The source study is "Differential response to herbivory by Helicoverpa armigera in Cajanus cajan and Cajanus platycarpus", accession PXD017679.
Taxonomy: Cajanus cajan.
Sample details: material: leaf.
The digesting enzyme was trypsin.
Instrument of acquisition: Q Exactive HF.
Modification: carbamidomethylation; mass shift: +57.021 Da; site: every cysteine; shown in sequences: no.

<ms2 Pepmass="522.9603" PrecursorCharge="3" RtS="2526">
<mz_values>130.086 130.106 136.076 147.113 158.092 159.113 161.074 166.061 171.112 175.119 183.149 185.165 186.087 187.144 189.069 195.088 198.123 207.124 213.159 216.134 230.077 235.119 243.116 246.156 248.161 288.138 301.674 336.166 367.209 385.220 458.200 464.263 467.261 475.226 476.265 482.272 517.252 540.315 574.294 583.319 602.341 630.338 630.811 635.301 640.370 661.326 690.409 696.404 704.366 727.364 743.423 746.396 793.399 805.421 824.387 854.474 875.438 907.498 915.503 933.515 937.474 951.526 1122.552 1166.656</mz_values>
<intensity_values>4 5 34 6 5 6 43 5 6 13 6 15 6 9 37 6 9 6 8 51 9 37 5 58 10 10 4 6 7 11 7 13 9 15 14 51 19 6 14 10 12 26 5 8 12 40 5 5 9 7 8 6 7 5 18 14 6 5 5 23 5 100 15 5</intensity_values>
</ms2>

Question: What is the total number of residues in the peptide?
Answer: It has 15 residues.

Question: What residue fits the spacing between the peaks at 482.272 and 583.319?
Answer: Difference 101.047, in line with threonine (T) (residue mass 101.048).

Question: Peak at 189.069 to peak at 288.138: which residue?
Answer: With a residue mass of 99.068, valine (V) matches the gap of 99.069.

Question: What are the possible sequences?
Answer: GMVLSKPGTITPHTK
Chance of being right: 99%
Runners-up: n/a

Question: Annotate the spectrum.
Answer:
mz,ion
147.113,y1
248.161,y2
385.220,y3
482.272,y4
583.319,y5
696.404,y6
854.474,y8
951.526,y9
476.265,y9++
540.315,y10++
1166.656,y11
640.370,y12++
189.069,b2
288.138,b3
130.086,y1-NH3
367.209,y3-H2O
464.263,y4-H2O
933.515,y9-H2O
467.261,y9-H2O++
161.074,a2
185.165,VL-CO internal
198.123,SK-H2O internal
207.124,PH-CO internal
213.159,VL internal
216.134,SK internal
235.119,PH internal
336.166,TPH internal
Probable second peptide in the scan: IPPHGQIYSVNDAR, charge 3, m/z 522.94; its peaks: y1 175.119, y2 246.156, y4 475.226, y5 574.294, b6 630.338, y6 661.326, b7 743.423, y7 824.387, y8 937.474, y10 1122.552